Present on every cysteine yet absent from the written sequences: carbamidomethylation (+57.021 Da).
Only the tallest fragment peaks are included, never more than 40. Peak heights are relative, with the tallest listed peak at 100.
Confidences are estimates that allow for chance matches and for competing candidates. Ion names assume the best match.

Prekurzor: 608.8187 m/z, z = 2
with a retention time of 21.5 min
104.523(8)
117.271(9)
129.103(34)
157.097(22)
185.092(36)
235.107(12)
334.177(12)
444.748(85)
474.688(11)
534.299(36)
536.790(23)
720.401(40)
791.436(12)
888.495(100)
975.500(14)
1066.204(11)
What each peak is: y1-H2O = 129.103; internal SP-CO = 157.097; internal SP = 185.092; y9++ = 444.748; y5 = 534.299; y11++ = 536.790; y7 = 720.401; y8 = 791.436; y9 = 888.495
Ranking:
1. GSPSPASVSSGRK (90%)
Modifications: none; Theoretical neutral mass: 1215.6208 Da; Mass error: +1.7 ppm; Matched intensity: 84%; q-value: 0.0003; Residues the ladder does not order: G1-S2, P3-S4, S7-V8, S9-K13

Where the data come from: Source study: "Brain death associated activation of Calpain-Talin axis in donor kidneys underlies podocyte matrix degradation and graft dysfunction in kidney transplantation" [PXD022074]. Sampled organism(s): Homo sapiens. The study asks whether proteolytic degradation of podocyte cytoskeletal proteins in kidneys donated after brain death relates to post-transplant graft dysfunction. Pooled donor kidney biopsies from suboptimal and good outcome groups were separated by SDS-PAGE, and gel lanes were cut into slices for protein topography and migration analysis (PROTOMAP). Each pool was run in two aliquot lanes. The sample: run type: fraction series; material: kidney cortex biopsy, pooled; fraction: gel slice 11. Digestion enzyme: trypsin. Tandem mass spectra were obtained on Q Exactive HF.